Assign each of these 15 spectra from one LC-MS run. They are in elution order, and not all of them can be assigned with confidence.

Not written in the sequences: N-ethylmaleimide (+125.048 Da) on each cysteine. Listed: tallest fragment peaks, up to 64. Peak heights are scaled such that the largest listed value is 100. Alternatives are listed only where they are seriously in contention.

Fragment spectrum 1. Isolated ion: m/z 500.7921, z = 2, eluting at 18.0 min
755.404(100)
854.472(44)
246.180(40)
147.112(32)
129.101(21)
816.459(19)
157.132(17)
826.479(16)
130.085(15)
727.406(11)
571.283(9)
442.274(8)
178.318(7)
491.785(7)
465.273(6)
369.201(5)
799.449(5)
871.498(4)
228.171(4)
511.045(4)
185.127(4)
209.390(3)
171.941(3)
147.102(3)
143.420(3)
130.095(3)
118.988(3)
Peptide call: none found

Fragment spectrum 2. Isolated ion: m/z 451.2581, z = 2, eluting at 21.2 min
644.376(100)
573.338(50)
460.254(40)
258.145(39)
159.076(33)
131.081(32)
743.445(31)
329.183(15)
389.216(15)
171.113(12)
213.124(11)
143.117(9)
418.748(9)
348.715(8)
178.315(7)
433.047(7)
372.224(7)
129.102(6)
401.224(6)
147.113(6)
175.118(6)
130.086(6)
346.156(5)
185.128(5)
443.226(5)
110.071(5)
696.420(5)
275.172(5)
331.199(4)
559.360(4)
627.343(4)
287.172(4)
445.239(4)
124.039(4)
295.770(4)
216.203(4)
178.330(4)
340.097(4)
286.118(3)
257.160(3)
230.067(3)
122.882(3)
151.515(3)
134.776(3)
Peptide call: EKAIAQNK [0.70]
Explained peaks: 129.102 is y1-H2O; 130.086 is y1-NH3; 147.113 is y1; 185.128 is AI internal; 213.124 is b4-NH3²⁺; 258.145 is b2; 287.172 is y5²⁺; 329.183 is b3; 389.216 is y3; 443.226 is y4-NH3; 460.254 is y4; 573.338 is y5; 627.343 is y6-NH3; 644.376 is y6

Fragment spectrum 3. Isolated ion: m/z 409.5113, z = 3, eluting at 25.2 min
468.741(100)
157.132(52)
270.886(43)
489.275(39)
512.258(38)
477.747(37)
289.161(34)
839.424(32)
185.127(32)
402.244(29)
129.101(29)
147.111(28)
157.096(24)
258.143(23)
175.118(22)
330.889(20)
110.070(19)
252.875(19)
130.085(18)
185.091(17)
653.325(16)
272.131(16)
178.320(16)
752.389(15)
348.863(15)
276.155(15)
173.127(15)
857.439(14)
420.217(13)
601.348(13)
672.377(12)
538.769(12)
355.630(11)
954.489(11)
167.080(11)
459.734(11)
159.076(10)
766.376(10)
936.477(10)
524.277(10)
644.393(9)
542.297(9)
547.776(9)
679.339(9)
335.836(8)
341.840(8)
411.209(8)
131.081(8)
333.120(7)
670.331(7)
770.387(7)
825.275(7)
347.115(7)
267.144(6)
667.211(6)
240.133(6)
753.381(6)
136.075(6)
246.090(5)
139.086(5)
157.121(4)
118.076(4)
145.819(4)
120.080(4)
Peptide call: unassigned

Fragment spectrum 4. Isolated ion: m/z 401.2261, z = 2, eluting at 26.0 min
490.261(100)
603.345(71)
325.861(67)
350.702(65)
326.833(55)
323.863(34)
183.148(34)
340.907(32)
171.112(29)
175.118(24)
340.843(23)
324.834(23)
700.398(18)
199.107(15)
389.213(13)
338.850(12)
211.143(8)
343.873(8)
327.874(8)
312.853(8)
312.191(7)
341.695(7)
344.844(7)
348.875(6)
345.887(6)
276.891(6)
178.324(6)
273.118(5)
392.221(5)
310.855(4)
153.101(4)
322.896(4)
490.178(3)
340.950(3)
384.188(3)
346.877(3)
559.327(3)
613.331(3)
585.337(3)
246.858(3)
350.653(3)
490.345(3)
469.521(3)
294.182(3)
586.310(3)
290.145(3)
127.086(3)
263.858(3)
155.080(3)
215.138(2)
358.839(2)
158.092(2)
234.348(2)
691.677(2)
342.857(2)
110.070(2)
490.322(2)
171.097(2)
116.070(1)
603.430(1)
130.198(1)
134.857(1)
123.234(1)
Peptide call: TPITVDR [0.95]
Elemental formula: C34H60N10O12
Calculated mass: 800.4392 Da
Cleavages seen: 6 of 6
Explained peaks: 158.092 is y1-NH3; 171.112 is a2; 175.118 is y1; 183.148 is PI-CO internal; 199.107 is b2; 211.143 is PI internal; 215.138 is IT internal; 273.118 is y2-NH3; 290.145 is y2; 294.182 is b3-H2O; 312.191 is b3; 341.695 is y6-H2O²⁺; 350.702 is y6²⁺; 389.213 is y3; 392.221 is p-H2O²⁺; 490.261 is y4; 585.337 is y5-H2O; 603.345 is y5; 700.398 is y6

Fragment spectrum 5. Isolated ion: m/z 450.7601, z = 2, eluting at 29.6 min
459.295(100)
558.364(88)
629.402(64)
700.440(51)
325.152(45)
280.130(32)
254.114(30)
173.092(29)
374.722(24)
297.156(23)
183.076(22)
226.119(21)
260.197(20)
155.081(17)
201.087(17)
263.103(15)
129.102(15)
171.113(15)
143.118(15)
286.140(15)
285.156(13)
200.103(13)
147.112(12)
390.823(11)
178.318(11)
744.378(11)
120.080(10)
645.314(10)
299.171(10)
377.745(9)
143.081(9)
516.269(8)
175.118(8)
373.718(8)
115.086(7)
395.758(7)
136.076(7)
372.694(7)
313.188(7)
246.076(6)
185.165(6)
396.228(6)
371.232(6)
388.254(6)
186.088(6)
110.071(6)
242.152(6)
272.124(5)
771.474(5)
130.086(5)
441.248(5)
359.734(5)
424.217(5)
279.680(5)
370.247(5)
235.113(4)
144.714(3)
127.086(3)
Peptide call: EAAAVAQLK [0.99]
Elemental formula: C39H69N11O13
Calculated mass: 899.5076 Da
Cleavages seen: 8 of 8
Explained peaks: 115.086 is AA-CO internal; 129.102 is y1-H2O; 130.086 is y1-NH3; 143.081 is AA internal; 143.118 is AV-CO internal; 147.112 is y1; 171.113 is AV internal; 173.092 is a2; 183.076 is b2-H2O; 200.103 is AQ internal; 201.087 is b2; 242.152 is QL internal; 254.114 is b3-H2O; 260.197 is y2; 272.124 is b3; 279.680 is y5²⁺; 299.171 is VAQ internal; 313.188 is AQL internal; 325.152 is b4-H2O; 370.247 is y3-H2O; 371.232 is y3-NH3; 388.254 is y3; 424.217 is b5-H2O; 459.295 is y4; 558.364 is y5; 629.402 is y6; 700.440 is y7; 771.474 is y8

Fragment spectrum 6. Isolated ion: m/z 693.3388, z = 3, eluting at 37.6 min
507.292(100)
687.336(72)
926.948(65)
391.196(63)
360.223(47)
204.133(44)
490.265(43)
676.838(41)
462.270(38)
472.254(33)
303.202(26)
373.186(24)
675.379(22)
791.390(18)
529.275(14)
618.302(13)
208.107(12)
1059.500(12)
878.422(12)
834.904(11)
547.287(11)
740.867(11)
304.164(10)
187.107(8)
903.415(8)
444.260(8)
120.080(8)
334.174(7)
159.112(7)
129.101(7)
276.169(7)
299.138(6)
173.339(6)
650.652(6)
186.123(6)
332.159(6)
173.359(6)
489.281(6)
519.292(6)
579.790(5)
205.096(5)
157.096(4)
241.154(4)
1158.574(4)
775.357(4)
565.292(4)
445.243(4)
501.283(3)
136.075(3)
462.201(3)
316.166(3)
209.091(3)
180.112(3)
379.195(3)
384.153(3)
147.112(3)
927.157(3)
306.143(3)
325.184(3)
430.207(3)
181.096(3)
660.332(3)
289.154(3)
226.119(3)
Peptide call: QPPSSTQPSSSFRPGSFQR [0.90]
Elemental formula: C89H136N28O30
Calculated mass: 2076.9977 Da
Cleavages seen: 7 of 18
Explained peaks: 120.080 is imm F; 208.107 is b2-H2O; 209.091 is b2-NH3; 226.119 is b2; 306.143 is b3-NH3; 618.302 is y17³⁺; 650.652 is y18³⁺; 676.838 is y12²⁺; 687.336 is p-H2O³⁺; 740.867 is y13²⁺; 791.390 is y14²⁺; 834.904 is y15²⁺; 878.422 is y16²⁺; 926.948 is y17²⁺

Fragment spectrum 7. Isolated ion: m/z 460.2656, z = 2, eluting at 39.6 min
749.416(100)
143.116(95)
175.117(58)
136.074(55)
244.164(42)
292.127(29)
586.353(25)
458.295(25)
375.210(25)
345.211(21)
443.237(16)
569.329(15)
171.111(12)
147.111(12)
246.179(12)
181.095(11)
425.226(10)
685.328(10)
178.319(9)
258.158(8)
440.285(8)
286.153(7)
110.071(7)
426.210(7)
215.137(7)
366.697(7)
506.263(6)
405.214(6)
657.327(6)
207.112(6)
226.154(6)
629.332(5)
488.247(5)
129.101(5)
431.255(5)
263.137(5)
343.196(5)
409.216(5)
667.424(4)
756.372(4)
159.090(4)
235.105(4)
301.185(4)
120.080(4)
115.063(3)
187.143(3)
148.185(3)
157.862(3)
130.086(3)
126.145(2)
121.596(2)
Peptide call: GIYQITPK [0.95]
Elemental formula: C43H70N10O12
Calculated mass: 918.5175 Da
Cleavages seen: 6 of 7
Explained peaks: 129.101 is y1-H2O; 130.086 is y1-NH3; 136.074 is imm Y; 143.116 is a2; 147.111 is y1; 171.111 is b2; 187.143 is IT-CO internal; 215.137 is IT internal; 226.154 is y2-H2O; 244.164 is y2; 292.127 is YQ internal; 343.196 is QIT internal; 345.211 is y3; 366.697 is y6-NH3²⁺; 375.210 is y6²⁺; 405.214 is IYQ internal; 440.285 is y4-H2O; 458.295 is y4; 569.329 is y5-NH3; 586.353 is y5; 749.416 is y6

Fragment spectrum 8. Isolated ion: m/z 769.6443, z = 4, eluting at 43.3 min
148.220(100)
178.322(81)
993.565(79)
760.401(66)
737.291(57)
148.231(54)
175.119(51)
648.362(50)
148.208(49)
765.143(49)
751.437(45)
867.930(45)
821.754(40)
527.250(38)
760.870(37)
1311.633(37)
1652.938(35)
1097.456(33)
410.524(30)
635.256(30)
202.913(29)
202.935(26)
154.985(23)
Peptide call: no peptide assigned

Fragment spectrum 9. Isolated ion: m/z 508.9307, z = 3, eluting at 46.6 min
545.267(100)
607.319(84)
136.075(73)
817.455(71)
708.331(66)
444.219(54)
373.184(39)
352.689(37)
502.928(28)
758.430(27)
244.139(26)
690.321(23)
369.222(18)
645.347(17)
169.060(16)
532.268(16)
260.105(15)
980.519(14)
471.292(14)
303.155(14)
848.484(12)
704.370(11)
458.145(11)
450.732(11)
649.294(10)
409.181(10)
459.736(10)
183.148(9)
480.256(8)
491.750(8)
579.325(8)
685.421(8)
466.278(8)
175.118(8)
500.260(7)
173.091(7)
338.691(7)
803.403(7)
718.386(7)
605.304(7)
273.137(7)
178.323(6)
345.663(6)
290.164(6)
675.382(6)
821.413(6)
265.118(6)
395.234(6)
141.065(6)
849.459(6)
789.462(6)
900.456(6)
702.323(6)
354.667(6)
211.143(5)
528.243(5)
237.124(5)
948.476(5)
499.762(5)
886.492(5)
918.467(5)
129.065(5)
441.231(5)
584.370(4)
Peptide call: no peptide assigned

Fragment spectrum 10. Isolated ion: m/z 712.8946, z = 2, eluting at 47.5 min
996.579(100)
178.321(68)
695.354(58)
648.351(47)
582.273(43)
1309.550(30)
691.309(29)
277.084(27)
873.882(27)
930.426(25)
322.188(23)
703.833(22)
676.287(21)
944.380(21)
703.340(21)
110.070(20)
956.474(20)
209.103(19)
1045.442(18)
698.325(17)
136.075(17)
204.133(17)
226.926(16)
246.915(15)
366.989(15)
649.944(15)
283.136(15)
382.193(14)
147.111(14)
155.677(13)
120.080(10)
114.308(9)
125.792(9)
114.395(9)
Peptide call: unidentified

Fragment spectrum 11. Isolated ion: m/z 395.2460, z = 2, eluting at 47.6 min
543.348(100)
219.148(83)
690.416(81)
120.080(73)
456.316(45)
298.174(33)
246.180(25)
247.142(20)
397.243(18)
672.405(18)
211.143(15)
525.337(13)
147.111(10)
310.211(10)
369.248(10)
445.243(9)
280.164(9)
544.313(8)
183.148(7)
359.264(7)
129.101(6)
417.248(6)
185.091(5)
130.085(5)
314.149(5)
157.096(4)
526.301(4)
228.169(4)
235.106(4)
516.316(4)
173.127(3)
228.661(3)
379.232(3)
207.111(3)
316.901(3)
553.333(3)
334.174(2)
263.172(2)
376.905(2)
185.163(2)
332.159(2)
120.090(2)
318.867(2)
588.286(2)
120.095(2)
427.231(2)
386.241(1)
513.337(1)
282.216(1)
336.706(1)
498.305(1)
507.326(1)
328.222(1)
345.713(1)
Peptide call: VFSPLVK [0.90]
Elemental formula: C39H64N8O9
Calculated mass: 788.4796 Da
Cleavages seen: 6 of 6
Explained peaks: 120.080 is imm F; 129.101 is y1-H2O; 130.085 is y1-NH3; 147.111 is y1; 157.096 is SP-CO internal; 183.148 is PL-CO internal; 185.091 is SP internal; 207.111 is FS-CO internal; 211.143 is PL internal; 219.148 is a2; 228.169 is y2-H2O; 228.661 is y4²⁺; 235.106 is FS internal; 246.180 is y2; 247.142 is b2; 263.172 is y5-H2O²⁺; 280.164 is SPL-H2O internal; 298.174 is SPL internal; 310.211 is PLV internal; 314.149 is FSP-H2O internal; 332.159 is FSP internal; 334.174 is b3; 336.706 is y6-H2O²⁺; 345.713 is y6²⁺; 359.264 is y3; 386.241 is p-H2O²⁺; 397.243 is SPLV internal; 445.243 is FSPL internal; 456.316 is y4; 516.316 is a5; 525.337 is y5-H2O; 526.301 is b5-H2O; 543.348 is y5; 544.313 is b5; 672.405 is y6-H2O; 690.416 is y6

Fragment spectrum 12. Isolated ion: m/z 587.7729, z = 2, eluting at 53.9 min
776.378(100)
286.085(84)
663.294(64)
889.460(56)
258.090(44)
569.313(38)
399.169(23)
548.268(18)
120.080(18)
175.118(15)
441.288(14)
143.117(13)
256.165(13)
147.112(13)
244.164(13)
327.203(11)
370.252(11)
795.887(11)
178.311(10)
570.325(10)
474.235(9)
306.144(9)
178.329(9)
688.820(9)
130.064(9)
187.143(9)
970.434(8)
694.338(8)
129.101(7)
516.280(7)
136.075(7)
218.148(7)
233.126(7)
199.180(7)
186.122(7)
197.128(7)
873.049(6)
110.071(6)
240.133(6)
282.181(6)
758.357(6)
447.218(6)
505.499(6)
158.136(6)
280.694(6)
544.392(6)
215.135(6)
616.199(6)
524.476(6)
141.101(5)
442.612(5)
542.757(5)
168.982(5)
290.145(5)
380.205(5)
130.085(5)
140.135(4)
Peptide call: GCILDTNADK [0.98]
Elemental formula: C48H79N13O19S
Calculated mass: 1173.5336 Da
Cleavages seen: 6 of 9
Explained peaks: 129.101 is y1-H2O; 130.085 is y1-NH3; 147.112 is y1; 258.090 is a2; 286.085 is b2; 399.169 is b3; 447.218 is y4; 548.268 is y5; 663.294 is y6; 776.378 is y7; 889.460 is y8

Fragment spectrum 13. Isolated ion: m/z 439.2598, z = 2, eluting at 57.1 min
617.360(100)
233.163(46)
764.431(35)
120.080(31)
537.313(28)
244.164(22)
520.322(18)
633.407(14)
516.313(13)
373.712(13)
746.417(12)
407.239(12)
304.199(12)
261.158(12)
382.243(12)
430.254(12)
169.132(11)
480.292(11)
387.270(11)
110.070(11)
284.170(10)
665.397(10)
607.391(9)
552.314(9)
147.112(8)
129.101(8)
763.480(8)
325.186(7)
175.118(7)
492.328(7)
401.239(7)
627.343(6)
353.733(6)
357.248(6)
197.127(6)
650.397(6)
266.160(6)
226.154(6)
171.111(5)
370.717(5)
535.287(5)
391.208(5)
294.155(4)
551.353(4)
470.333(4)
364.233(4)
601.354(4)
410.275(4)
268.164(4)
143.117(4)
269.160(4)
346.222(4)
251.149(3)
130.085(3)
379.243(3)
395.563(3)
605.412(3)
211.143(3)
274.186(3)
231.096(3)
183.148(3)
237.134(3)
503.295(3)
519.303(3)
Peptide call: LFTELVR [0.95]
Elemental formula: C41H68N10O11
Calculated mass: 876.5069 Da
Cleavages seen: 6 of 6
Explained peaks: 120.080 is imm F; 175.118 is y1; 231.096 is TE internal; 233.163 is a2; 261.158 is b2; 274.186 is y2; 373.712 is y6-H2O²⁺; 387.270 is y3; 430.254 is p-H2O²⁺; 516.313 is y4; 617.360 is y5; 746.417 is y6-H2O; 764.431 is y6
Probably co-isolated: IPVAGINIGPVHK (3+, m/z 438.93): 147.112 is y1; 211.143 is b2; 284.170 is y2; 480.292 is y4; 537.313 is y5; 551.353 is b6; 650.397 is y6; 665.397 is b7

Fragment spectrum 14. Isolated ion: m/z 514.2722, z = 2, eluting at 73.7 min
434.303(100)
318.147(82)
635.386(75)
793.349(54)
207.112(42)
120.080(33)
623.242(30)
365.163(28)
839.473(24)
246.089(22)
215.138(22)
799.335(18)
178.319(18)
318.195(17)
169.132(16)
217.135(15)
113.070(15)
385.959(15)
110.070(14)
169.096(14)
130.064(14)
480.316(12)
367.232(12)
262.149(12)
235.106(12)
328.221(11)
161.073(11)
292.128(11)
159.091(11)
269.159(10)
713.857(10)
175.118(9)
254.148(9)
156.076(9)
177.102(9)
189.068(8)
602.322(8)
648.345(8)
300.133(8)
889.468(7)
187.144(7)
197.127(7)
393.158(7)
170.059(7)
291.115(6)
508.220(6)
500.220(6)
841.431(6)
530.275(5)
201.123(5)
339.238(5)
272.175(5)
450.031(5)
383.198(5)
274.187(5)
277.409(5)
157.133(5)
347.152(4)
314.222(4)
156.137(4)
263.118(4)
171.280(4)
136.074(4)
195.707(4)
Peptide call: unidentified

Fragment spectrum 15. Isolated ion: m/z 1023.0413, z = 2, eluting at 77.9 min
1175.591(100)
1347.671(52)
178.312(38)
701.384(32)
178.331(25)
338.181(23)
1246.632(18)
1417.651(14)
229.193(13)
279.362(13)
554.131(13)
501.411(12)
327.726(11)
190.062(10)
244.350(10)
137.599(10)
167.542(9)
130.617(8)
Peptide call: ILDSLGVTAPTFEPSEAGIK [0.60]
Explained peaks: 701.384 is y7; 1175.591 is y11; 1246.632 is y12; 1347.671 is y13

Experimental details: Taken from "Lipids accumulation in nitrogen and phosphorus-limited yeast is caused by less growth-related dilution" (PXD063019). Organisms in this study: Yarrowia lipolytica and Rhodotorula toruloides. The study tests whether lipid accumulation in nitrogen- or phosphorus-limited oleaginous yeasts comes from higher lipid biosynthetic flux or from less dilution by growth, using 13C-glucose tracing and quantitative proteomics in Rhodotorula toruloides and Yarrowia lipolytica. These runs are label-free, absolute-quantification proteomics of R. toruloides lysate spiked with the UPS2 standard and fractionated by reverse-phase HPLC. Recorded for this sample: strain: IFO0880; material: cells; method: label-free data-dependent acquisition, Orbitrap Fusion Lumos. Digest: trypsin. The data were collected using HCD fragmentation.